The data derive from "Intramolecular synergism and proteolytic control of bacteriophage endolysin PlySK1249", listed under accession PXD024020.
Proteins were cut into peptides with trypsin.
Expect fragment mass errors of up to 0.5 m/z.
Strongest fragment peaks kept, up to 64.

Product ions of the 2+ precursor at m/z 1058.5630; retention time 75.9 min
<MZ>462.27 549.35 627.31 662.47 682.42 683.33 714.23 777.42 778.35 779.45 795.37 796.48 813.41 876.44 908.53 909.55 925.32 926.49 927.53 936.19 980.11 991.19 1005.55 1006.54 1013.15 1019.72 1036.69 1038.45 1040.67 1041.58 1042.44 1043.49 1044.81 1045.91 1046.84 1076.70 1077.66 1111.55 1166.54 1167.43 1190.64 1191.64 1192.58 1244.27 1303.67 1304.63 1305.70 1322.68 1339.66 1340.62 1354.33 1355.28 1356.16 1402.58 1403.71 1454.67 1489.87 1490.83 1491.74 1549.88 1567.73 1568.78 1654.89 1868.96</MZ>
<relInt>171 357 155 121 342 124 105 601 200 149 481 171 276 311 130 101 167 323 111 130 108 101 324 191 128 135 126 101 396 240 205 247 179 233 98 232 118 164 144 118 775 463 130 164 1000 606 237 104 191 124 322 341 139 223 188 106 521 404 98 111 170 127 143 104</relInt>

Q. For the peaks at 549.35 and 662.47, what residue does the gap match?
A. It works out to 113.12, which fits leucine or isoleucine (L/I) (residue mass 113.08).

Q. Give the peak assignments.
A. 462.27 = y4, 549.35 = y5 +S, 662.47 = y6 +I, 777.42 = y7 +D, 876.44 = y8 +V, 1005.55 = y9 +E, 1076.70 = y10 +A, 1190.64 = y11 +N, 1303.67 = y12 +I, 1402.58 = y13 +V, 1489.87 = y14 +S, 627.31 = b6, 714.23 = b7 +S, 813.41 = b8 +V, 926.49 = b9 +I, 1040.67 = b10 +N, 1111.55 = b11 +A, 1339.66 = b13 +EV, 1454.67 = b14 +D, 1567.73 = b15 +I, 1654.89 = b16 +S, 1868.96 = b18 +DV, 795.37 = b8-18, 908.53 = b9-18, 1322.68 = b13-17, 1549.88 = b15-18, 778.35 = y7 13C, 796.48 = b8-18 13C, 927.53 = b9 13C, 1006.54 = y9 13C, 1041.58 = b10 13C, 1077.66 = y10 13C, 1191.64 = y11 13C, 1304.63 = y12 13C, 1340.62 = b13 13C, 1403.71 = y13 13C, 1490.83 = y14 13C, 1568.78 = b15 13C

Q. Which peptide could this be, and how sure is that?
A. EALEAISVINAEVDISDVTK, 99%

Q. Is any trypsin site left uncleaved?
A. No, none.

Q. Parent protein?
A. YbbR-like domain-containing protein (AX245_04555, A0A853P4P8, Streptococcus agalactiae), residues 271 to 290; it is shared, with other genes numbering 2.

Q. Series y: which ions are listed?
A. y4, y5, y6, y7, y8, y9, y10, y11, y12, y13 and y14.

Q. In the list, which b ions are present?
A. b6, b7, b8, b9, b10, b11, b13, b14, b15, b16 and b18.